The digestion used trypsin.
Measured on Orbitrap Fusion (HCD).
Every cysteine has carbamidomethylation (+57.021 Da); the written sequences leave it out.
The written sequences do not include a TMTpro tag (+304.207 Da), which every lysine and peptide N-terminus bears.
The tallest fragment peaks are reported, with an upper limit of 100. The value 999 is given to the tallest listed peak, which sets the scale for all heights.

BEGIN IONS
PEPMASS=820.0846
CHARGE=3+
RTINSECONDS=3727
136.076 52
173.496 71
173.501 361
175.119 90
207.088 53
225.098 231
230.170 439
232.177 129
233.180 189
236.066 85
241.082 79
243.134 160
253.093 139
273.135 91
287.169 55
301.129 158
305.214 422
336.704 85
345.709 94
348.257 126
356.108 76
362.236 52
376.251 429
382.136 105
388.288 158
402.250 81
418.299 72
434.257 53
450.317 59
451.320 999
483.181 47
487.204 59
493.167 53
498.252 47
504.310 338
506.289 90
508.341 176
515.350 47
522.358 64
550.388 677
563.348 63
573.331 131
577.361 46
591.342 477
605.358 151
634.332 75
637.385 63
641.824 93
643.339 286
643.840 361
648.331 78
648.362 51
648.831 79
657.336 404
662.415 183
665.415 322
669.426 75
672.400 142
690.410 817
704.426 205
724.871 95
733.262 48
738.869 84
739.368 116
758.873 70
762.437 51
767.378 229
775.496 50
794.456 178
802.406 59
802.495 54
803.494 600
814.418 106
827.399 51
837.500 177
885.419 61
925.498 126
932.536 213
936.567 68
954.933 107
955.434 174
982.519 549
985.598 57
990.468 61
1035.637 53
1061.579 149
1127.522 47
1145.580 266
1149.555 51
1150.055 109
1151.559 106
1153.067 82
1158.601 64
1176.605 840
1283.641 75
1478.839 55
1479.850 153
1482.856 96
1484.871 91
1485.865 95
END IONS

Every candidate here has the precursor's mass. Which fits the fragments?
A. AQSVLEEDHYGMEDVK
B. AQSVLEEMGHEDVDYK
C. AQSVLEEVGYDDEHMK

Option: A; peptide: AQSVLEEDHYGMEDVK.

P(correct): 99%
What each peak is:
ion	m/z
imm Y	136.076
internal-DH-CO	225.098
internal-LE	243.134
internal-DH	253.093
internal-HY-CO	273.135
internal-HY	301.129
intact tag	305.214
a1	348.257
b1	376.251
internal-EDH	382.136
y1	451.320
internal-LEED	487.204
b2	504.310
y2	550.388
a3	563.348
b3-H2O	573.331
b3	591.342
y8++	641.824
b9-H2O++	648.331
b9-H2O++ isotope	648.831
b9++	657.336
a4	662.415
y3	665.415
b4-H2O	672.400
b4	690.410
b10++	738.869
b10++ isotope	739.368
b11++	767.378
a5	775.496
y4	794.456
b5	803.494
y5	925.498
b6	932.536
b14++	954.933
b14++ isotope	955.434
y6	982.519
b7	1061.579
y7	1145.580
b8-H2O	1158.601
b8	1176.605